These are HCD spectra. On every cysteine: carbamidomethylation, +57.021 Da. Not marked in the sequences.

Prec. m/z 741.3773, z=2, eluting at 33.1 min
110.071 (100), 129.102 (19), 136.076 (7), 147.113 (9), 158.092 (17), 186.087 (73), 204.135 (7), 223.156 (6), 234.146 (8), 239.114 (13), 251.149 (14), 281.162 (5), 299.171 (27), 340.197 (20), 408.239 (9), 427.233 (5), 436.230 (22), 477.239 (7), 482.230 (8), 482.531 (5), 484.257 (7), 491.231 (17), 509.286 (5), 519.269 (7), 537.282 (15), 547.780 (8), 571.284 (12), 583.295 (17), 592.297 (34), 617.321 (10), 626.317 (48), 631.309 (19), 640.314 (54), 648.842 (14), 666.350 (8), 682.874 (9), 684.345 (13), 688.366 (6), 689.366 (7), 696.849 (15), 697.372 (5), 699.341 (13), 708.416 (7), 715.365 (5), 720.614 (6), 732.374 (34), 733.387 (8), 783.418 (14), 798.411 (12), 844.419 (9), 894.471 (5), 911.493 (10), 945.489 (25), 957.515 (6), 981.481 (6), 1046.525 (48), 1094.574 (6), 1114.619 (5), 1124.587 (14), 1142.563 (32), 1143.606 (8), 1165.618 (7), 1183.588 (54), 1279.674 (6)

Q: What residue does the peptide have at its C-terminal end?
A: Alanine, A.

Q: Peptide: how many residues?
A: 14 residues in total.

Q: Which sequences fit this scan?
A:
* NAIHTFVQSGSHLA: 0.99

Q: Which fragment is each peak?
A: 110.07 = immonium H | 158.09 = a2 | 186.09 = b2 | 223.16 = internal-IH-CO | 239.11 = internal-HT | 251.15 = internal-IH | 281.16 = b3-H2O | 299.17 = b3 | 340.20 = y3 | 408.24 = a4 | 427.23 = y4 | 436.23 = b4 | 484.26 = y5 | 509.29 = a5 | 519.27 = b5-H2O | 537.28 = b5 | 571.28 = y6 | 583.30 = y11-H2O^2 | 592.30 = y11^2 | 631.31 = b12-H2O^2 | 640.31 = b12^2 | 648.84 = y12^2 | 684.35 = b6 | 696.85 = b13^2 | 699.34 = y7 | 732.37 = precursor-H2O^2 | 783.42 = b7 | 798.41 = y8 | 945.49 = y9 | 981.48 = b9-NH3 | 1046.53 = y10 | 1142.56 = b11 | 1183.59 = y11

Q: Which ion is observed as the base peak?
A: It is immonium H at m/z 110.071: the immonium ion of histidine.